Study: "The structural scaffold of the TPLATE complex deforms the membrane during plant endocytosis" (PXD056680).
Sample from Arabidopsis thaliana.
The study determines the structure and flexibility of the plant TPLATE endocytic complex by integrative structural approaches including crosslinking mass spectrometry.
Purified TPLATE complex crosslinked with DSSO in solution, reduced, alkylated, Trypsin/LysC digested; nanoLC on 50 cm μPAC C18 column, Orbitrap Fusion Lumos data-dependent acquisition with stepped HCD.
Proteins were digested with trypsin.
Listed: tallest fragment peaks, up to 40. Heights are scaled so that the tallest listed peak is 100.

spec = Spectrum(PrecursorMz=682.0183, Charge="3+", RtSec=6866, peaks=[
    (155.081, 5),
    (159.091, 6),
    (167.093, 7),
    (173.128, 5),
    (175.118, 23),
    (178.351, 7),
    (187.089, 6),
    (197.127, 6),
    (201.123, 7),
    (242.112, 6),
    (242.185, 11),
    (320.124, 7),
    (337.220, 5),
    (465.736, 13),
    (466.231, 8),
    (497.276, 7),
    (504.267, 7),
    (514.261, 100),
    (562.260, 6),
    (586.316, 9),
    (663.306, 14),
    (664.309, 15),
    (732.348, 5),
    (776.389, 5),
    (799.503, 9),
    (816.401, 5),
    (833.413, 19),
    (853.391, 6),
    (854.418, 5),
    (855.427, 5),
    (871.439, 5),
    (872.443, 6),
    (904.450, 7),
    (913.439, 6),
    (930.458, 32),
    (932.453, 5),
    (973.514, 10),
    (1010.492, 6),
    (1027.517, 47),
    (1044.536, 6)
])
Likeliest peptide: TSAIAAAFGGGLPPGITGTNDR, 0.90
Monoisotopic mass: 2043.0385 Da | Error: -2.7 ppm | Bond coverage: 9 of 21 | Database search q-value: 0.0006 | Precursor neutral mass: 2043.033 Da
Assigned peaks:
mz,ion
155.081,internal-PG
175.118,y(1)
242.112,b(3)-18
465.736,y(9)^2
497.276,b(6)-18
514.261,y(10)^2
562.260,y(5)
586.316,b(7)
663.306,y(6)
776.389,y(7)
833.413,y(8)
904.450,b(11)
913.439,y(9)-17
930.458,y(9)
1010.492,y(10)-17
1027.517,y(10)